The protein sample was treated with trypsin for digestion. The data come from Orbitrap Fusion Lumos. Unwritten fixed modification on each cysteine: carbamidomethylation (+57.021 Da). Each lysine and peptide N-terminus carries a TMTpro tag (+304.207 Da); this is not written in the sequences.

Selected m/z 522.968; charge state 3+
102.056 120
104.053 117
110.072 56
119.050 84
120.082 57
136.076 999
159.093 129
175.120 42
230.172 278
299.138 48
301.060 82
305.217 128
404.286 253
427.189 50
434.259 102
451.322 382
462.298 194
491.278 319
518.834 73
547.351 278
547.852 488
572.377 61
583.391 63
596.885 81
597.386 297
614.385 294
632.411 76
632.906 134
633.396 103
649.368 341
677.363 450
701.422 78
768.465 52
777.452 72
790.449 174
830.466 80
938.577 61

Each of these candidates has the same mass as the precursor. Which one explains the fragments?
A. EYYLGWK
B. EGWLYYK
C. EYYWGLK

B, i.e. EGWLYYK. Series b and y, matched ions: 2 for A, 7 for B and 2 for C.

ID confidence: 99%
Labelled peaks: 451.322 = y1; 614.385 = y2; 777.452 = y3; 434.259 = b1; 491.278 = b2; 677.363 = b3; 790.449 = b4; 649.368 = a3; 102.056 = E immonium; 136.076 = Y immonium; 159.093 = W immonium; 305.217 = tag ion